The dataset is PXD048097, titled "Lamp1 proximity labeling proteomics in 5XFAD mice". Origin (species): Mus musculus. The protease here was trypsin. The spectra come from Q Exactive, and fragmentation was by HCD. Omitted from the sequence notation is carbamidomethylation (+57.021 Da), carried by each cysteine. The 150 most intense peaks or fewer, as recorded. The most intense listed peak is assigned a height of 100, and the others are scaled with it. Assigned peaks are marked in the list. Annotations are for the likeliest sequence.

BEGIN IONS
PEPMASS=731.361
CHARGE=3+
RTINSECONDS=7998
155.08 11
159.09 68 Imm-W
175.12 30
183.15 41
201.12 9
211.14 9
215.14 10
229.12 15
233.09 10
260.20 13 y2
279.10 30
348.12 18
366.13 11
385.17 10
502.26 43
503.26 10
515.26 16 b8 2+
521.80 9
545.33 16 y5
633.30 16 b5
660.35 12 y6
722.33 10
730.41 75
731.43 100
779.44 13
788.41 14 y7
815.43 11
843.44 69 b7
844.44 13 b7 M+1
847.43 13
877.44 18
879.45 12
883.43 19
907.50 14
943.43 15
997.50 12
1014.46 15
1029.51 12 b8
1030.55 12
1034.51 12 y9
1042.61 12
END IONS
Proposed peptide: LREM[Oxidation]SPLWEM[Oxidation]VQDGIDLK
Posterior probability: 90%
Formula: C95H154N24O31S2 | Monoisotopic mass: 2191.0653 Da | Matched intensity: 30% | Backbone bonds with an ion: 8 of 17 | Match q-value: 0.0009 | Protein match: Cysteine desulfurase (Nfs1, Q9Z1J3) | Protein positions: 435-452 | Neutral mass: 2191.061 Da